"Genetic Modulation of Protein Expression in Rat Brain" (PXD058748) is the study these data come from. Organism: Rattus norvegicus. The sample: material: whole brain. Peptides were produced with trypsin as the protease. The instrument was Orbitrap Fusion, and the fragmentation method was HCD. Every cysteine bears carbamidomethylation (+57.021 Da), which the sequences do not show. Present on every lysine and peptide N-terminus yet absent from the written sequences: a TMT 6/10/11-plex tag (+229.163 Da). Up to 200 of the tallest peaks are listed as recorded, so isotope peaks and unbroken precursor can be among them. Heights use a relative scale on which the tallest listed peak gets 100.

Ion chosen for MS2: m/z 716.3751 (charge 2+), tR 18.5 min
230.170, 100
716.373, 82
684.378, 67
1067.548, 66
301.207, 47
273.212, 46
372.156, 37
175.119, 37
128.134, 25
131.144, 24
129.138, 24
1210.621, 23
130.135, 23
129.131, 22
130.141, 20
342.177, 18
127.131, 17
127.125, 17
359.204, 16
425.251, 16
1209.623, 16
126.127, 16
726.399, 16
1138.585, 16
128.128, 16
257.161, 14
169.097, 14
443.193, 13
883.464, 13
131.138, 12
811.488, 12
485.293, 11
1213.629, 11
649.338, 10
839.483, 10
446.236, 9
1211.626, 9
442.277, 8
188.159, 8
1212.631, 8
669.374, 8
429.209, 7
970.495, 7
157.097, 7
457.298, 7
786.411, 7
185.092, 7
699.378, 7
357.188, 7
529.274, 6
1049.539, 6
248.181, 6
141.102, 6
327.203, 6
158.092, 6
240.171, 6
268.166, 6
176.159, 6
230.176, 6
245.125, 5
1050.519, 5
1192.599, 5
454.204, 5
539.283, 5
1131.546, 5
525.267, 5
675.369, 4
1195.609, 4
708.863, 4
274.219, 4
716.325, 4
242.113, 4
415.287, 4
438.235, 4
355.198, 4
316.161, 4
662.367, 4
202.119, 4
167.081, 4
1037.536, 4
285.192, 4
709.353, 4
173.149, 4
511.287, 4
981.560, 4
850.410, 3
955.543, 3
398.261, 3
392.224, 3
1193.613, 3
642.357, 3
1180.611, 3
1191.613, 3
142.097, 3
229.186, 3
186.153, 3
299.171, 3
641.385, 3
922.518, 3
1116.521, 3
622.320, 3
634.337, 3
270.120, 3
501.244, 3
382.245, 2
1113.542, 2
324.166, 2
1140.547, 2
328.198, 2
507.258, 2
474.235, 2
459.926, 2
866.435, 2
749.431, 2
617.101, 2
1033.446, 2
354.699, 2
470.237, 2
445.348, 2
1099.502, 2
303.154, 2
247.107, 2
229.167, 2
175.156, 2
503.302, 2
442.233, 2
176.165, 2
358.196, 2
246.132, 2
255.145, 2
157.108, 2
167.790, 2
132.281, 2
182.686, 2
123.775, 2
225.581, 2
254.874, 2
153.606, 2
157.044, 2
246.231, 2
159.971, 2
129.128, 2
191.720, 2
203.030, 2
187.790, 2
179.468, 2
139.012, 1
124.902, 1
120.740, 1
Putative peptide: APSPSGLM[+15.9949]SPSR
Certainty: 0.99
Not ruled out: none
Mods: oxidation on M8
Formula: C57[13C]4H103N16[15N]O20S
Calculated monoisotopic mass: 1430.7391 Da
Explained intensity: 65%
Bond coverage: 10 of 11
From protein: Calmodulin regulated spectrin-associated protein family, member 3 (Camsap3, A0A8I6AHT4)
Species: Rattus norvegicus
Observed mass: 1430.736 Da
Stretches of unproven order: P10-S11
Peak annotations: 126.127 reporter ion, 127.125 reporter ion, 127.131 reporter ion, 128.128 reporter ion, 128.134 reporter ion, 129.128 reporter ion, 129.131 reporter ion, 129.138 reporter ion, 130.135 reporter ion, 130.141 reporter ion, 131.138 reporter ion, 131.144 reporter ion, 157.108 y1-H2O, 158.092 y1-NH3, 175.119 y1, 230.170 whole tag, 242.113 internal PSG, 245.125 y2-NH3, 273.212 a1, 301.207 b1, 342.177 y3-NH3, 355.198 internal PSGL, 359.204 y3, 398.261 b2, 429.209 y4-NH3, 442.233 y9-CH4SO++, 446.236 y4, 457.298 a3, 474.235 y9++, 485.293 b3, 529.274 y5-CH4SO, 539.283 internal PSPSGL, 641.385 a5, 642.357 y6-CH4SO, 669.374 b5, 684.378 p-CH4SO++, 699.378 y7-CH4SO, 716.373 p++, 726.399 b6, 786.411 y8-CH4SO, 811.488 a7, 839.483 b7, 850.410 y8, 883.464 y9-CH4SO, 922.518 b8-CH4SO, 970.495 y10-CH4SO, 1067.548 y11-CH4SO, 1113.542 y11-H2O, 1131.546 y11